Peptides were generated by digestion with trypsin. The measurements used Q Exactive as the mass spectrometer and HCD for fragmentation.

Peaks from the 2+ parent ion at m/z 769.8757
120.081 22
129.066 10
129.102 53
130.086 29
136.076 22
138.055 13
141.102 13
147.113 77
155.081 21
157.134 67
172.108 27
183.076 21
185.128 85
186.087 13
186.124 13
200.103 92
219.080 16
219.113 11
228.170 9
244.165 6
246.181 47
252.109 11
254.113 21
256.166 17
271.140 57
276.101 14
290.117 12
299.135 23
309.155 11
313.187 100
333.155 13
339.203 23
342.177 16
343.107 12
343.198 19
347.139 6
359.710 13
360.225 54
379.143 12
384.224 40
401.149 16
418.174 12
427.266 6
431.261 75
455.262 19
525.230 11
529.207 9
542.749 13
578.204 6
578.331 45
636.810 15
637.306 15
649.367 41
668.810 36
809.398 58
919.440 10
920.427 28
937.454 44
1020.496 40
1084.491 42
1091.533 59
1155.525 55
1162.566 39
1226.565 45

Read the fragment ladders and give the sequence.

The neutral mass calculated from the precursor m/z 769.8757 and charge 2+ is 1537.737 Da.

y ladder (C-terminus first), start = water + proton (19.018):
y1 147.113: +128.095 = K
y2 246.181: +99.068 = V
y3 360.225: +114.044 = N
y4 431.261: +71.036 = A
y5 578.331: +147.070 = F
y6 649.367: +71.036 = A
y7 809.398: +160.031 = C(+57.02)
y8 937.454: +128.056 = Q
y9 1084.491: +147.037 = M(+15.99)
y10 1155.525: +71.034 = A
y11 1226.565: +71.040 = A
MH+ - last y ion: 312.18 = an open gap

Take a proton (1.007) as the start and read the b series from the N-terminus:
b2 185.128: +184.121 = a gap consistent with A + L/I
b3 313.187: +128.059 = Q
b4 384.224: +71.037 = A
b5 455.262: +71.038 = A

Sequence with mass gaps: [184.121 Da]QAAM(ox)QC(cam)AFANVK.

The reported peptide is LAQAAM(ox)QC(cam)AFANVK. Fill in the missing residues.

LA accounts for the 184.121 gap (calc. 184.121).
Whole peptide: calculated 1537.738 Da, measured 1537.737.

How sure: 0.99
Annotation: 313.19: b(3), 200.10: internal AQ, 185.13: b(2), 147.11: y(1), 431.26: y(4), 157.13: a(2), 1091.53: y(10)-CH4SO, 809.40: y(7), 271.14: internal AQA, 1155.53: y(10), 360.23: y(3), 129.10: y(1)-H2O, 246.18: y(2), 578.33: y(5), 1226.57: y(11), 937.45: y(8), 1084.49: y(9), 649.37: y(6), 1020.50: y(9)-CH4SO, 384.22: b(4), 1162.57: y(11)-CH4SO, 130.09: y(1)-NH3, 920.43: y(8)-NH3, 172.11: internal AQ-CO, 120.08: immonium F, 343.20: y(3)-NH3, 455.26: b(5), 219.08: internal AM(ox), 342.18: internal AQAA, 276.10: internal M(ox)Q, 542.75: y(9)²⁺, 186.09: internal AN, 333.16: internal FAN, 379.14: internal C(cam)AF, 290.12: internal AAM(ox), 418.17: internal QAAM(ox), 219.11: internal AF, 228.17: y(2)-H2O, 427.27: a(5), 347.14: internal AM(ox)Q